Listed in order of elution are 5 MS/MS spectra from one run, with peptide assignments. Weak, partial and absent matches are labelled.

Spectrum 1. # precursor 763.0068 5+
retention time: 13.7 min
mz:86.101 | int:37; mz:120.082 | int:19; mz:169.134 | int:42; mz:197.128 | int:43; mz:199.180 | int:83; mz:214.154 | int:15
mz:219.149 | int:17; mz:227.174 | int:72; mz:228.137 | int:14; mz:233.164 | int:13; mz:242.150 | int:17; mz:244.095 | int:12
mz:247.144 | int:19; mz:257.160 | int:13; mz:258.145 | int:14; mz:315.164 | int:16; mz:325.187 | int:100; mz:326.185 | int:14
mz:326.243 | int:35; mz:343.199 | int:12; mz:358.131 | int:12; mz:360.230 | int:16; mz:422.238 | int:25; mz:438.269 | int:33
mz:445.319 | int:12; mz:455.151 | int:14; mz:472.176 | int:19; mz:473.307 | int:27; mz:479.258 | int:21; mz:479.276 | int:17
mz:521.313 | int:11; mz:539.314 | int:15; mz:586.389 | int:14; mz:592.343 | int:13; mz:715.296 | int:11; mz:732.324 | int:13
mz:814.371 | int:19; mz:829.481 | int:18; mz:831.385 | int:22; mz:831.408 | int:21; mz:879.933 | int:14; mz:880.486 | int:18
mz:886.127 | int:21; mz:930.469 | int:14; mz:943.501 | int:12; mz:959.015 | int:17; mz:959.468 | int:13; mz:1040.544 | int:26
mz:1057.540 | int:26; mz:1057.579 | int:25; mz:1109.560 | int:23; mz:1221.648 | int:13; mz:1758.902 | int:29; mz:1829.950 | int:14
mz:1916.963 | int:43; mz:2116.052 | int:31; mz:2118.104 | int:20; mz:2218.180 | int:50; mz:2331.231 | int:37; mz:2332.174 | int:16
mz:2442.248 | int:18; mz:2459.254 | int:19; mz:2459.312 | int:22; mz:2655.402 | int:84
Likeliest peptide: unidentified

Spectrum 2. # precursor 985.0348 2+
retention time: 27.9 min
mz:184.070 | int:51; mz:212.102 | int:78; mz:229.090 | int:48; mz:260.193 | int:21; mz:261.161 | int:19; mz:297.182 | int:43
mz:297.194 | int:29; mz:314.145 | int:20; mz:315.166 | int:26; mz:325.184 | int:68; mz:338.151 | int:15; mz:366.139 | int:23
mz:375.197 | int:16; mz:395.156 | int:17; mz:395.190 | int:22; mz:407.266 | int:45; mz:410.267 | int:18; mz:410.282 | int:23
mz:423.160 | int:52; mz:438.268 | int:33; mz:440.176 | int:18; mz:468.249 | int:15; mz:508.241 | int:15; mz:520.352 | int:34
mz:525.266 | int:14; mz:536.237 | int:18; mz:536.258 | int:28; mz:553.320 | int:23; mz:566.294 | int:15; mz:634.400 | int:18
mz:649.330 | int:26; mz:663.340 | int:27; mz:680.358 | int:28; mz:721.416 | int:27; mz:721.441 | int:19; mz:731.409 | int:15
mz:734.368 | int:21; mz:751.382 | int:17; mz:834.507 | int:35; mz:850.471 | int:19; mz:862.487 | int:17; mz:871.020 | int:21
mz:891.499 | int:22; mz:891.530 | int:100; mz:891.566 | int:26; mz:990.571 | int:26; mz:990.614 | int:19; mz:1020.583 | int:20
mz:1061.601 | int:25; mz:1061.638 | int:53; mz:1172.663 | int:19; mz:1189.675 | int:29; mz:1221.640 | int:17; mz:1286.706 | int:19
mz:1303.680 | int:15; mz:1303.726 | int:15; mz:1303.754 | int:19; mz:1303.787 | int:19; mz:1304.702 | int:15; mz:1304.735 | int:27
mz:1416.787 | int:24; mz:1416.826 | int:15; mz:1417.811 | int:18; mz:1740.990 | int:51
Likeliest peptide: [Carbamidomethyl]-GNPGGLLNQAVGLSNLFIK
Est. probability: 0.60
Peak identities:
212.102 → internal NP
229.090 → b2
260.193 → y2
261.161 → internal LF
314.145 → internal NQA
315.166 → internal LSN
366.139 → b4-NH3
407.266 → y3
423.160 → b5-NH3
438.268 → internal PGGLL
520.352 → y4
536.237 → b6-NH3
634.400 → y5
649.330 → b7-NH3
721.416 → y6
834.507 → y7
862.487 → y17-NH3²⁺
871.020 → y17²⁺
891.530 → y8
990.614 → y9
1061.638 → y10
1172.663 → y11-NH3
1189.675 → y11
1286.706 → y12-NH3
1303.726 → y12
1416.826 → y13
1740.990 → y17

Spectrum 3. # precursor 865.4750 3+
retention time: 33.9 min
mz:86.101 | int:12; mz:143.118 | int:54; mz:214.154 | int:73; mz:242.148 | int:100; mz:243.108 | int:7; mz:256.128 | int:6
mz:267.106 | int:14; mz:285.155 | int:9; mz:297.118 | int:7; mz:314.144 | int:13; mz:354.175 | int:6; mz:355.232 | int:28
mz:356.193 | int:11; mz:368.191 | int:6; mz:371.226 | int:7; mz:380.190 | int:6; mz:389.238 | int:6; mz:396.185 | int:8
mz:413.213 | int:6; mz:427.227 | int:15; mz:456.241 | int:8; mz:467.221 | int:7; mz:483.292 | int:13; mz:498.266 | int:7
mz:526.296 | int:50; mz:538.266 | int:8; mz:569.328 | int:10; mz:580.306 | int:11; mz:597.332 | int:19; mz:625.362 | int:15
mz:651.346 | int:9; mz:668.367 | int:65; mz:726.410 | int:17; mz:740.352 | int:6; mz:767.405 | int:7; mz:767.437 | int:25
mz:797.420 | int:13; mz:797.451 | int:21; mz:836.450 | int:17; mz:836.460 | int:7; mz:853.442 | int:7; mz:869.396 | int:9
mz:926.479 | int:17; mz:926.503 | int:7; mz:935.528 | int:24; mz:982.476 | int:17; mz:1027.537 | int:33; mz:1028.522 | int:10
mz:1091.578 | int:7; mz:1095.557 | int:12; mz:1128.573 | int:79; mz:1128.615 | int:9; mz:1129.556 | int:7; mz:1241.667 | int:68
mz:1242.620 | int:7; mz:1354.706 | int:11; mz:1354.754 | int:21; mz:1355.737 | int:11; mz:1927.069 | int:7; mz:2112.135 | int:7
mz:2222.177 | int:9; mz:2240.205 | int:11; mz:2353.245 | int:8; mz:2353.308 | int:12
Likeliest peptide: [Carbamidomethyl]-IALQNAVSVSSLLLTTEATVHEIK
Est. probability: 0.75
Peak identities:
143.118 → a1
214.154 → a2
242.148 → b2
243.108 → internal QN
267.106 → internal HE
285.155 → internal NAV
314.144 → internal QNA
355.232 → b3
356.193 → internal LQN
371.226 → y3-H2O
380.190 → internal HEI
389.238 → y3
413.213 → internal QNAV
427.227 → internal ALQN
467.221 → internal TVHE
483.292 → b4
526.296 → y4
580.306 → b5-NH3
597.332 → b5
625.362 → y5
651.346 → b6-NH3
668.367 → b6
726.410 → y6
767.437 → b7
797.451 → y7
836.460 → b8-H2O
935.528 → b9-H2O
1027.537 → y9
1128.573 → y10
1241.667 → y11
1354.754 → y12
1927.069 → y18
2112.135 → y20
2222.177 → y21-H2O
2240.205 → y21
2353.308 → y22

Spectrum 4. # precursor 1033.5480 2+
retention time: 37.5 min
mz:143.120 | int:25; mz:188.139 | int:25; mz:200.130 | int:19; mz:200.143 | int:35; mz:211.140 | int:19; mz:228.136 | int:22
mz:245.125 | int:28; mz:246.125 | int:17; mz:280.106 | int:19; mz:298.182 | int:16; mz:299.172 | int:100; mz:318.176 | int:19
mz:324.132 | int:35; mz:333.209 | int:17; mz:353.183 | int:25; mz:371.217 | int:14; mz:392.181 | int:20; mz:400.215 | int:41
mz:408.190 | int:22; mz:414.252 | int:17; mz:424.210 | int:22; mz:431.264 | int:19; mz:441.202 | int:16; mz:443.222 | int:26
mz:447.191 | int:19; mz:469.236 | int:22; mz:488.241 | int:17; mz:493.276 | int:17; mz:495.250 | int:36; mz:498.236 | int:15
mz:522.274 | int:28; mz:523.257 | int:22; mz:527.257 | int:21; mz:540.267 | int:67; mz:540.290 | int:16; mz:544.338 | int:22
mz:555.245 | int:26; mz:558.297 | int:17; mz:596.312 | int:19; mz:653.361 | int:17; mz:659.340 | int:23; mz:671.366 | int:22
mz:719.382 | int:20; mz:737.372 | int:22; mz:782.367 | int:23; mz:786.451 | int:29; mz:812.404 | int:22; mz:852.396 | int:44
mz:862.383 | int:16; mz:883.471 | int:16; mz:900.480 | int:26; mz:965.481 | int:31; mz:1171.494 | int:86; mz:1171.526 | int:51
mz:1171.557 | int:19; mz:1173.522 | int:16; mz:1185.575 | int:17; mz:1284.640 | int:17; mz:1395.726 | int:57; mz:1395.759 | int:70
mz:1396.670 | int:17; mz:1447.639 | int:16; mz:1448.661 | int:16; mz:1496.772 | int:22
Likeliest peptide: [Carbamidomethyl]-LQTSAIPLSYYLDILGNK
Est. probability: 0.40
Peak identities:
143.120 → a1
299.172 → b2
318.176 → y3
392.181 → internal YLD
400.215 → b3
431.264 → y4
469.236 → b4-H2O
540.267 → b5-H2O
544.338 → y5
555.245 → internal YYLD
558.297 → b5
653.361 → b6-H2O
671.366 → b6
1395.759 → y12

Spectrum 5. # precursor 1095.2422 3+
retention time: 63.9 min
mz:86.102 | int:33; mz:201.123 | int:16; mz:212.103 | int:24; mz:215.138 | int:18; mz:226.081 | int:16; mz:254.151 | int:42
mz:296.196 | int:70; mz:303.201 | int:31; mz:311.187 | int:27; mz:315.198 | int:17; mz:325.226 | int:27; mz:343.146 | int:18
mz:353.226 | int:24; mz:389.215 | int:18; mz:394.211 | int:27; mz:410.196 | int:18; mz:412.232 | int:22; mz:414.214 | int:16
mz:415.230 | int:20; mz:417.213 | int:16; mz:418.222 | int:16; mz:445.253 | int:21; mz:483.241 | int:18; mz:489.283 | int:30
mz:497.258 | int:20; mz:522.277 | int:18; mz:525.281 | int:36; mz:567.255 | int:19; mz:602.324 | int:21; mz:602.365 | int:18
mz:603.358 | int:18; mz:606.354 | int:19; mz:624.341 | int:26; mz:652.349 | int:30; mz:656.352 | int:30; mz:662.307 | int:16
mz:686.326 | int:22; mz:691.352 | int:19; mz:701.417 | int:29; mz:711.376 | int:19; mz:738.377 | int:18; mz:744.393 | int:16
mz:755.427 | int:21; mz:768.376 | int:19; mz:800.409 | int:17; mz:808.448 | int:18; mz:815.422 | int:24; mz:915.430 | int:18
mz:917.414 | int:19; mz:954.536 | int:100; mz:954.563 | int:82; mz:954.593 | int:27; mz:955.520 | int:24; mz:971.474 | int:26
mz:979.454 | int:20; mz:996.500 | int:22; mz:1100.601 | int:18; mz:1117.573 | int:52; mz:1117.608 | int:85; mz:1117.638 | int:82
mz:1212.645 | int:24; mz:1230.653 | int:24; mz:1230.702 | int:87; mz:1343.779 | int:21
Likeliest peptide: VTIMPNVVIGEGVEIGEN[Deamidated]SLIYPGVVIADGVK as its M+1 isotope
Est. probability: 0.60
Other contenders: VTIMPN[Deamidated]VVIGEGVEIGENSLIYPGVVIADGVK as its M+1 isotope (0.20); VTIMPNVVIGEGVEIGENSLIYPGVVIADGVK as its M+2 isotope (0.10)
The 1 Da shift has two readings: isotope or deamidation.
Peak identities (top candidate):
201.123 → b2
254.151 → internal PGV
296.196 → b3-H2O
303.201 → y3
343.146 → internal MPN
417.213 → internal YPGV
418.222 → y4
445.253 → b4
656.352 → b6
701.417 → y7
738.377 → b7-NH3
755.427 → b7
954.563 → y10
1100.601 → y11-NH3
1117.638 → y11
1230.702 → y12
1343.779 → y13

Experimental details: Experimental condition: organism: Helicobacter pylori. The enzyme used for digestion was trypsin.